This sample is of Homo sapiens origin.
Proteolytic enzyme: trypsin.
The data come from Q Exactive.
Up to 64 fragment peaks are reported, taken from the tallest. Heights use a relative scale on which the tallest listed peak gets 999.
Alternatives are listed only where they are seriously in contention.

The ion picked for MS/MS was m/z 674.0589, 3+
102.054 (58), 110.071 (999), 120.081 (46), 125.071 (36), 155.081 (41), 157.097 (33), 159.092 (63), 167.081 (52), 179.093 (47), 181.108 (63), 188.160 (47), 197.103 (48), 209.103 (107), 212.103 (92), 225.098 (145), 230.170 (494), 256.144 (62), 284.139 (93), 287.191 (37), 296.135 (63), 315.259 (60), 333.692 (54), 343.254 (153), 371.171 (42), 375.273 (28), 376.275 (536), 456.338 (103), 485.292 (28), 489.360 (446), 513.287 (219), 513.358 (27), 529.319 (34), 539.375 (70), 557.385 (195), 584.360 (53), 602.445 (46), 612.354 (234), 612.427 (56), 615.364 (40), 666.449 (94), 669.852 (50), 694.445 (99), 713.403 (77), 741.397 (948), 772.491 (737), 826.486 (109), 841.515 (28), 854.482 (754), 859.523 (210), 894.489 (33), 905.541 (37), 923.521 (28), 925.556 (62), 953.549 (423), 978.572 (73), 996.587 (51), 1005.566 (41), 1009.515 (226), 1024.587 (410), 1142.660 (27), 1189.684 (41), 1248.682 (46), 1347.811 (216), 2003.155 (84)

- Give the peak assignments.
  376.275 is y1 +K(tmt), 489.360 is y2 +L, 772.491 is y4 +PW, 859.523 is y5 +S, 996.587 is y6 +H, 287.191 is b1 +(tmt)-G, 513.287 is b3 +PE, 612.354 is b4 +V, 741.397 is b5 +Q(deam), 854.482 is b6 +L, 953.549 is b7 +V, 1024.587 is b8 +A, 1248.682 is b10 +HS, 841.515 is y5-H2O, 978.572 is y6-H2O, 485.292 is a3, 584.360 is a4, 713.403 is a5, 826.486 is a6, 925.556 is a7, 181.108 is AH-CO internal, 197.103 is HS-CO internal, 209.103 is AH internal, 225.098 is HS internal, 256.144 is PW-CO internal, 284.139 is PW internal, 296.135 is AHS internal, 371.171 is SPW internal, 102.054 is immonium E, 110.071 is immonium H, 159.092 is immonium W, 230.170 is cleaved tag

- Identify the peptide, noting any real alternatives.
  * (tmt)-GPEVQ(deam)LVAHSPWLK(tmt) (prob. 0.99)

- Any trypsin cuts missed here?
  Zero missed sites.

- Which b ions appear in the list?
  b1, b3, b4, b5, b6, b7, b8 and b10.

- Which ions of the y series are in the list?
  y1, y2, y4, y5 and y6.